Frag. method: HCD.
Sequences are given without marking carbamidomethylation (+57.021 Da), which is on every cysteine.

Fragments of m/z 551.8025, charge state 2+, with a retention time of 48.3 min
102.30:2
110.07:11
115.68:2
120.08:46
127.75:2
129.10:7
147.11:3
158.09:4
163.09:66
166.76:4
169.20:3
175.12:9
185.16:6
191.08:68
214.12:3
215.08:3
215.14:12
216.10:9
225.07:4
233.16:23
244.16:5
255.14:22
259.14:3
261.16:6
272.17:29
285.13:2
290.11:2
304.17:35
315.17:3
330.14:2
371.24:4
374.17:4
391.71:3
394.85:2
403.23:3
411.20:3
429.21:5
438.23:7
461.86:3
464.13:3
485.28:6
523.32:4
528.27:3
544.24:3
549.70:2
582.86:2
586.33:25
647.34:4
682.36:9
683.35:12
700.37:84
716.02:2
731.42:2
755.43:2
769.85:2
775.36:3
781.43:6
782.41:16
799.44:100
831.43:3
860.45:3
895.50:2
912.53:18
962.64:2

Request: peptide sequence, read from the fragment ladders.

Taking the precursor at m/z 551.8025 with its charge of 2+, we get a neutral mass of 1101.590 Da.

In the y series, reading runs from the C-terminus and begins at water plus a proton (19.018):
y1 175.12: +156.10 = R
y2 272.17: +97.05 = P
y3 371.24: +99.07 = V
y4 485.28: +114.04 = N
y5 586.33: +101.05 = T
y6 700.37: +114.04 = N
y7 799.44: +99.07 = V
y8 912.53: +113.09 = L/I
Step from the final y ion to the whole peptide (MH+): 190.07 = F with the terminal +43.01

The b series goes from the N-terminus, and its starting value is a proton (1.007):
b1 191.08: +190.07 = F with the terminal +43.01
b2 304.17: +113.09 = L/I
b3 403.23: +99.06 = V
b 831.43: +428.20 = a gap, left open
From the last b ion to the whole peptide (MH+ - H2O): 253.16 = a gap consistent with P + R

The matched sequence, [+43.0058]-FIVNTNVPR, has a theoretical mass of 1101.593 Da. The ladders do not distinguish L from I.

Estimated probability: 0.99
Annotation:
y7: 799.44
y6: 700.37
b1: 191.08
a1: 163.09
immonium F: 120.08
b2: 304.17
y2: 272.17
y5: 586.33
y2-NH3: 255.14
y8: 912.53
y7-NH3: 782.41
y6-NH3: 683.35
int NT: 216.10
y6-H2O: 682.36
y1: 175.12
y7-H2O: 781.43
y4: 485.28
int VNTN: 429.21
y3: 371.24
y1-NH3: 158.09
int VNT: 315.17
int VN: 214.12
b7: 831.43
b3: 403.23
y7-NH3++: 391.71
int NTN: 330.14
y8-NH3: 895.50